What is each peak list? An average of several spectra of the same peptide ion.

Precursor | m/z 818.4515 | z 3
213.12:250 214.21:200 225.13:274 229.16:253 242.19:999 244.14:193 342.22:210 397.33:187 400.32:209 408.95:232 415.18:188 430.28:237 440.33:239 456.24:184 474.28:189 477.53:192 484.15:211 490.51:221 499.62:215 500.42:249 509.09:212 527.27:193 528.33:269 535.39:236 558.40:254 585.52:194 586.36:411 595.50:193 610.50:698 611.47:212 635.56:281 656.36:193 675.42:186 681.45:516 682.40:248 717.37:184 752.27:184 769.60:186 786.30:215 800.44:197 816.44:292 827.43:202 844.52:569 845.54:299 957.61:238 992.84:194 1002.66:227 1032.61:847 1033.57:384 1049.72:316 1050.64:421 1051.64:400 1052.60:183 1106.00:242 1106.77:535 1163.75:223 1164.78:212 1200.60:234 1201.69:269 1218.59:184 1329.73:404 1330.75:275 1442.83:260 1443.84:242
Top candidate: LQINSNVLQIEN(deam)ELYAPIRPK
Confidence: 60%
Other possibilities: LQINSN(deam)VLQIENELYAPIRPK (20%); LQIN(deam)SNVLQIENELYAPIRPK (15%)
The doubt is over which residue is modified.
Species: Escherichia coli
Fragment ions for the leading candidate: 225.13 b2-NH3; 242.19 b2; 244.14 y2; 400.32 y3; 528.33 a5; 595.50 y15+++; 610.50 y5; 611.47 y5 iso1; 675.42 b12-H2O++; 681.45 y6; 682.40 y6 iso1; 844.52 y7; 845.54 y7 iso1; 957.61 y8; 1106.77 y19++; 1201.69 y10

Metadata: Sample origin: Escherichia coli. Ions fragmented via HCD. The fragment scans are low resolution (about ±0.5 m/z).